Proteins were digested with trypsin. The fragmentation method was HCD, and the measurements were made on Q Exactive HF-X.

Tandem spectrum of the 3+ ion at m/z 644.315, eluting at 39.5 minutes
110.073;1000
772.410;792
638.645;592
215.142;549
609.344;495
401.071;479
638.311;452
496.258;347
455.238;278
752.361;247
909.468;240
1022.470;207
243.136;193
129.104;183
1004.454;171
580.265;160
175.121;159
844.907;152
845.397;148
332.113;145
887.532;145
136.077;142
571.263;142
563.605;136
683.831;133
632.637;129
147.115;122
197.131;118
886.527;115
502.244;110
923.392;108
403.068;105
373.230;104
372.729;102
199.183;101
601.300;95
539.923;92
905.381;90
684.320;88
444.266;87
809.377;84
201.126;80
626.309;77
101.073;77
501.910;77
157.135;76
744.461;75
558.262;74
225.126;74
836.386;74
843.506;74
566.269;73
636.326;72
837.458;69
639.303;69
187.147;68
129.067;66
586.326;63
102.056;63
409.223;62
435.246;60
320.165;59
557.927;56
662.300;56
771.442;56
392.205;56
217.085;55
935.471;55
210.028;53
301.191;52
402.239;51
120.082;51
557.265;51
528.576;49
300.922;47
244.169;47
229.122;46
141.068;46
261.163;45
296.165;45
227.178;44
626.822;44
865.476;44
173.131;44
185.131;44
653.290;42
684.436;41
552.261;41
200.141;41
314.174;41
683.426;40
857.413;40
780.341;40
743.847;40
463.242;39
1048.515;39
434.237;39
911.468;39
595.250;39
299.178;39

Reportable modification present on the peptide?
No, none.

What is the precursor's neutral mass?
1929.923 Da, which is the difference m/z − 1.00728 multiplied by 3.

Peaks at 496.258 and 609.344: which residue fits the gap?
The step is 113.086; leucine or isoleucine (L/I) has residue mass 113.084 and matches it.

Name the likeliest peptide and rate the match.
ELANHDENVHYISFSR
Match confidence: 99%
Runners-up: none found

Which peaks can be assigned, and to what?
102.056  a1
110.073  imm(H)
120.082  imm(F)
136.077  imm(Y)
157.135  internal-LA-CO
173.131  internal-IS-CO
175.121  y1
185.131  internal-LA
201.126  internal-IS
215.142  a2
225.126  b2-H2O
243.136  b2
296.165  b3-H2O
314.174  b3
409.223  y3
455.238  y7(2+)
496.258  y4
539.923  y13(3+)
563.605  y14(3+)
571.263  b10-H2O(2+)
580.265  b10(2+)
601.300  y15(3+)
609.344  y5
626.309  y10(2+)
638.311  precursor-H2O(3+)
638.645  precursor-NH3(3+)
653.290  b11-NH3(2+)
662.300  b6-H2O
683.831  y11(2+)
743.847  y12-NH3(2+)
752.361  y12(2+)
772.410  y6
809.377  y13(2+)
836.386  y14-NH3(2+)
844.907  y14(2+)
905.381  b8-H2O
909.468  y7
923.392  b8
1004.454  b9-H2O
1022.470  b9